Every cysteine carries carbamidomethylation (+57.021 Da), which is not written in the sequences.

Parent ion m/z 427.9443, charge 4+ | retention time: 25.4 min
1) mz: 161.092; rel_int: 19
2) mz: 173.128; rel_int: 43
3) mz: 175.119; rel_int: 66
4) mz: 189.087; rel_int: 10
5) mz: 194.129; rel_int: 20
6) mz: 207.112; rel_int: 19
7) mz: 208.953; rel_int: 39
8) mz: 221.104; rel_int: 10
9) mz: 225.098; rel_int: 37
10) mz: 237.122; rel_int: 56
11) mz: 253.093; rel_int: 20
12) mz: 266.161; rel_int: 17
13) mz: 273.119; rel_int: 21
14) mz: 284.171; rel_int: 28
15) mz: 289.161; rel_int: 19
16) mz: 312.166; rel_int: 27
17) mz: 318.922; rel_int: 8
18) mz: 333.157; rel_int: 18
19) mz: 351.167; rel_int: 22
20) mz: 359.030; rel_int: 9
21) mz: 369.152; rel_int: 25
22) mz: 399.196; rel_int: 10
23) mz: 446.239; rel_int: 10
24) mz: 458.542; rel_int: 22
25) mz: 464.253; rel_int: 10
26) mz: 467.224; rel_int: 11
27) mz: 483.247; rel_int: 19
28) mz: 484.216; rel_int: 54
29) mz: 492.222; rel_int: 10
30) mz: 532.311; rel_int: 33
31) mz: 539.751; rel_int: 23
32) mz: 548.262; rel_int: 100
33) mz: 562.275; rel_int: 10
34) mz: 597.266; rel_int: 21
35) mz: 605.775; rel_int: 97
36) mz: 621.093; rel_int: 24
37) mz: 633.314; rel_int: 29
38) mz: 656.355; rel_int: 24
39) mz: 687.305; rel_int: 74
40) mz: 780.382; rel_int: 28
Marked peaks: {"175.119": "y1 +R", "467.224": "y3 +YE", "312.166": "y4^2 +R", "484.216": "y7^2 +DND", "548.262": "y8^2 +K", "605.775": "y9^2 +D", "687.305": "y10^2 +Y", "458.542": "y10^3", "492.222": "y11^3 +T", "539.751": "y8-17^2", "597.266": "y9-17^2", "207.112": "a2", "161.092": "int(ST-28)", "189.087": "int(ST)"}
Best match: FSTYDKDNDRYER (near certain)
Mods: none
Molecular formula: C73H105N21O27
Explained intensity: 48%
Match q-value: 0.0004
Source protein: Fibrinogen-like protein 1 (fgl1, A0A1S3SVF8)
Protein's organism: Salmo salar
Likely co-fragmented peptide: SHSGPQAQHFACINR [z=4] - b2 225.098, y2 289.161, b4 369.152, y4 562.275, y5 633.314, y6 780.382

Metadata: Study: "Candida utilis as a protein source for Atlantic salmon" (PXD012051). The specimen is from Salmo salar. Experimental condition: material: blood plasma. The digestion used trypsin. Measured on Q Exactive.